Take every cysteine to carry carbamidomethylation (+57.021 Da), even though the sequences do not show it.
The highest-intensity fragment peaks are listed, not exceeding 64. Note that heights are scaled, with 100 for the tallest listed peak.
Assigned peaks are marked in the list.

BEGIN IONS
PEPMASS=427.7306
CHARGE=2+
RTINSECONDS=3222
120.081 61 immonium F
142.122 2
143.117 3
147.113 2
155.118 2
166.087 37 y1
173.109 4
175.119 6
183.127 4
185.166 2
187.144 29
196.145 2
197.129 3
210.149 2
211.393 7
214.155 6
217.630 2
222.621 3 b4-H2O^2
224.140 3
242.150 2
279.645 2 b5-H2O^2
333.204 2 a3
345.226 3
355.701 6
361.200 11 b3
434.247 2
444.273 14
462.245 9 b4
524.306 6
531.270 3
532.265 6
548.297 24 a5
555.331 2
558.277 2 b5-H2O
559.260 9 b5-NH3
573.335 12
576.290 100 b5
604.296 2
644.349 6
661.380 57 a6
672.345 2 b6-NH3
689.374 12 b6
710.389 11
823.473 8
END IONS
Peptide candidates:
1. RGFTNIF [high, 90%]
PTMs: none | Elemental formula: C40H59N11O10 | Bond coverage: 4 of 6 | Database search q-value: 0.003 | Source protein: Large ribosomal subunit protein uL15 (rplO, Q57CS7) | Protein positions: 63-69 | Organism: Brucella abortus | Neutral mass: 853.447 Da | Termini: one end was not made by the enzyme | Order taken from the database: R1-F3

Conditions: Sample from Brucella abortus. Protease for the digest: trypsin. Spectra from Q Exactive.